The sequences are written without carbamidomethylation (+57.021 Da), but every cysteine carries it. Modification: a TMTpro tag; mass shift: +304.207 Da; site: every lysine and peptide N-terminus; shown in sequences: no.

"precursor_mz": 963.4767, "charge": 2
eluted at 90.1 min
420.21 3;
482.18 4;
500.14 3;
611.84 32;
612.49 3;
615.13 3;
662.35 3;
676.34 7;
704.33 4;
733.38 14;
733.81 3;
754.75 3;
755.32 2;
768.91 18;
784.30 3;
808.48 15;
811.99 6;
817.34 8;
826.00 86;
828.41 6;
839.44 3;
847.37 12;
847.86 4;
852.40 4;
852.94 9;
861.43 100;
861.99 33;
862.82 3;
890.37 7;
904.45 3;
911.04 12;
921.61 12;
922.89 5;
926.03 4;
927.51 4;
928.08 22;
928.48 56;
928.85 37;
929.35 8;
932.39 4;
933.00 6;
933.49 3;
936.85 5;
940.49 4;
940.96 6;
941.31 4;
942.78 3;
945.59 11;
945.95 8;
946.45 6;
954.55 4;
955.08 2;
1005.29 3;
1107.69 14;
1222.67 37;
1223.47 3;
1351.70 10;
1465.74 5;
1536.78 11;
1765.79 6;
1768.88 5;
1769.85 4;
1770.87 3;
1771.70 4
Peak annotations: 704.33 y6, 1005.29 y8, 808.48 b4, 921.61 b5, 1107.69 b6, 1222.67 b7, 611.84 b7 2+, 1351.70 b8, 733.38 b9 2+, 1536.78 b10, 768.91 b10 2+, 826.00 b11 2+, 861.43 b12 2+, 662.35 b3-NH3, 904.45 b5-NH3, 954.55 precursor-H2O 2+, 1223.47 b7 M+1
Suggested sequence: RAFEIWDENANAW (prob. 0.95)
PTMs: only the fixed ones
Precursor error: -0.2 ppm
Backbone bonds with an ion: 9 of 12
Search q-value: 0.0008
Organism: Streptomyces formicae
Observed mass: 1924.939 Da

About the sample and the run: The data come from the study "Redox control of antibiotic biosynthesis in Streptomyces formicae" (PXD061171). organism=Streptomyces formicae. Conditions of this sample: material: whole-cell biomass; medium: SFM agar; time: 5 days growth. Protease: trypsin. These are CID spectra acquired on Orbitrap Eclipse. Low-resolution MS/MS; allow 0.5 m/z on fragment masses.